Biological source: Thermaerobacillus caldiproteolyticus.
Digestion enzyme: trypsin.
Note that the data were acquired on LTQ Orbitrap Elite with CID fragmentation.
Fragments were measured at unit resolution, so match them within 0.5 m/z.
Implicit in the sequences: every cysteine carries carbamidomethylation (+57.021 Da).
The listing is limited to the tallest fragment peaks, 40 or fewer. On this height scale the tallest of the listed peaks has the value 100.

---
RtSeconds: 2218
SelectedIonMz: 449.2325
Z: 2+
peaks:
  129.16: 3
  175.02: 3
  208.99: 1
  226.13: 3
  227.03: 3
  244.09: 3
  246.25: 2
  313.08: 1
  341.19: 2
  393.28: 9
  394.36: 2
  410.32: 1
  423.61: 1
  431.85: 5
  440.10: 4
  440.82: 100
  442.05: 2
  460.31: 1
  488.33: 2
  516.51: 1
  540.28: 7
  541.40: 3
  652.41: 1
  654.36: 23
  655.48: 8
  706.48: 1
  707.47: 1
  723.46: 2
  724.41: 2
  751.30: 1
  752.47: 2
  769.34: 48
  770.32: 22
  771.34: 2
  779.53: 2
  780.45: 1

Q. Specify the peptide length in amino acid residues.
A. 7 residues in total.

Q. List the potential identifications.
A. KDNFFAR, probability 0.99

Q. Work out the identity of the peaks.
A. 175.02 [y1], 246.25 [y2], 393.28 [y3], 540.28 [y4], 654.36 [y5], 769.34 [y6], 244.09 [b2], 723.46 [b6], 752.47 [y6-NH3], 226.13 [b2-H2O], 341.19 [b3-NH3], 488.33 [b4-NH3], 394.36 [y3+i], 541.40 [y4+i], 655.48 [y5+i], 770.32 [y6+i]

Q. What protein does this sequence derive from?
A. Oligopeptidase F (HNR31_001708, A0A7V9Z6F6), residues 247 to 253.

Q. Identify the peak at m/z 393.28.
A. mz=393.28; ion=y3; description=the last 3 residues (FAR), charge 1+

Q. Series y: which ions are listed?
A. y1, y2, y3, y4, y5 and y6.